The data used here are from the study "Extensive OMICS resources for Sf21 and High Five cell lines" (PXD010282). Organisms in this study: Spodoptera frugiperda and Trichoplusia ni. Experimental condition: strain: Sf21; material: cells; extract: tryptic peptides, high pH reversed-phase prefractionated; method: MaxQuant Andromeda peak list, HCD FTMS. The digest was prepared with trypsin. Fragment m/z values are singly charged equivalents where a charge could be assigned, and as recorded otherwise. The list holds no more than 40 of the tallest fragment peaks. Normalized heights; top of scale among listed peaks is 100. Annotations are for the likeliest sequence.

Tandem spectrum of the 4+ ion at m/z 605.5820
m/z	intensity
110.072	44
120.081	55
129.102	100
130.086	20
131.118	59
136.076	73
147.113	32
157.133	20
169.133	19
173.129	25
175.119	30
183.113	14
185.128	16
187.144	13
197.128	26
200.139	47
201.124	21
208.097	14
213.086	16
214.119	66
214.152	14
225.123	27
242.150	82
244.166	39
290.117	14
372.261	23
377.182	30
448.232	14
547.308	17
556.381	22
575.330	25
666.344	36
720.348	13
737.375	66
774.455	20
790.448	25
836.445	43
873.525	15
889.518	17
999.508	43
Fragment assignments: 147.113 [y1], 244.166 [y2], 372.261 [y3], 556.381 [y5], 790.448 [y7], 889.518 [y8], 242.150 [b2], 129.102 [y1-H2O], 130.086 [y1-NH3], 225.123 [b2-NH3], 214.152 [a2], 110.072 [Imm-H]
Putative peptide: LQLAMESIHVPDPVVSM[+15.9949]AIKPK, probability 0.55 or LQLAM[+15.9949]ESIHVPDPVVSMAIKPK, probability 0.35
Observed mass: 2418.299 Da